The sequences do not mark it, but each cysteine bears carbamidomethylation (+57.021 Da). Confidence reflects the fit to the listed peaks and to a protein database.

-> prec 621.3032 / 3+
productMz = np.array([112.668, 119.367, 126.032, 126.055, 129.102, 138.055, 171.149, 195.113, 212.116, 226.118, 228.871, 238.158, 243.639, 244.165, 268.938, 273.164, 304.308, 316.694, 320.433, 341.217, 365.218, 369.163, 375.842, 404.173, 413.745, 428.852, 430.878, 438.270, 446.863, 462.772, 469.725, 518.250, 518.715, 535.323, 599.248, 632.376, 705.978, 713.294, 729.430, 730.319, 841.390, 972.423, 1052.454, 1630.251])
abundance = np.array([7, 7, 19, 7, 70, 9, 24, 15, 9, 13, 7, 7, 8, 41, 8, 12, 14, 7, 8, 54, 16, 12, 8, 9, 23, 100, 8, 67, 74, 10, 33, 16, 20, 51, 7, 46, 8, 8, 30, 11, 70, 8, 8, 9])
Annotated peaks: 244.17 y2, 341.22 y3, 438.27 y4, 535.32 y5, 632.38 y6, 316.69 y6^2, 729.43 y7, 365.22 y7^2, 413.75 y8^2, 518.72 b9^2, 129.10 y1-18, 599.25 b6-98, 713.29 b7-98, 841.39 b8-98, 469.73 b9-98^2, 518.25 b10-98^2, 195.11 int. PP
Peptide call: DRSNS[+79.9663]GNKPPPPPPPPK
Confidence: 55%
Alternatives: DRS[+79.9663]NSGNKPPPPPPPPK - 45%
Protein match: Uncharacterized protein (A0A913YEF8)
Taxon: Exaiptasia diaphana
Precursor neutral mass: 1860.888 Da

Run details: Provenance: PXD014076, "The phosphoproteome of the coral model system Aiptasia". The sample was taken from Exaiptasia diaphana. Recorded for this sample: material: whole anemones; extract: TiO2 phosphopeptide enrichment after high pH fractionation. The proteins had been digested by trypsin. Note that fragments of known charge are reported as if singly charged.